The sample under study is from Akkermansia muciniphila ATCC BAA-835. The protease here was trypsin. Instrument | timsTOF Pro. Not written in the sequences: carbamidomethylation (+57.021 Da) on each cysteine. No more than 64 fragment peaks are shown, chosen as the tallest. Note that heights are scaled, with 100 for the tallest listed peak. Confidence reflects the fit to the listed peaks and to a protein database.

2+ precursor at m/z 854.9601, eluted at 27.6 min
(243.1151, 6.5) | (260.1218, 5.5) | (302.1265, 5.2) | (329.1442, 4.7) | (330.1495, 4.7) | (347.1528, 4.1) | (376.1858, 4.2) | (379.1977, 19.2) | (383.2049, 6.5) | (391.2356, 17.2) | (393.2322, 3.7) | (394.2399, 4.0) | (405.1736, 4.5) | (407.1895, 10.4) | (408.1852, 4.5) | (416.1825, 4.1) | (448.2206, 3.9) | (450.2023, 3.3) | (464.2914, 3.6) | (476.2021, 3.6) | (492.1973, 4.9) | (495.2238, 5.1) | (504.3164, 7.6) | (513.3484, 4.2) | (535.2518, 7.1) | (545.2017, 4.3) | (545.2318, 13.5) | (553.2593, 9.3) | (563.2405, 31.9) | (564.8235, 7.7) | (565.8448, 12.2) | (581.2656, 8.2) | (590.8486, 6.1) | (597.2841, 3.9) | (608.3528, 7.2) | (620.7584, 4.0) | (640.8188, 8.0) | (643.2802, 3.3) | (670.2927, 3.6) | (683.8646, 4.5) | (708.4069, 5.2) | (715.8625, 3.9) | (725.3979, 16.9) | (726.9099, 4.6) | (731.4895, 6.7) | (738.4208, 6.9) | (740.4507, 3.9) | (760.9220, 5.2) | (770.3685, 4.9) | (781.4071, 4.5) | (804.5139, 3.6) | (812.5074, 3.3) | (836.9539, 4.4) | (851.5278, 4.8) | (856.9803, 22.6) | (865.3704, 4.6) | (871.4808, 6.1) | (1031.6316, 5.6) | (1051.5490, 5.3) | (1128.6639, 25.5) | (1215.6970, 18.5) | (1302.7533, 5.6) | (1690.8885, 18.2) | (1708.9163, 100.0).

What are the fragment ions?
{"p": 1708.9163, "b6-18": 563.2405, "y10": 1128.6639, "a4": 379.1977, "y11": 1215.6970, "y3": 391.2356, "y13(2+)": 725.3979, "b4": 407.1895, "a6": 553.2593, "b6": 581.2656, "y4": 504.3164, "y11(2+)": 608.3528, "y9": 1031.6316, "y12": 1302.7533, "b3": 260.1218, "y14(2+)": 760.9220}

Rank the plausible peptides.
#1 STAFSSPETALLLLMK, probability 0.99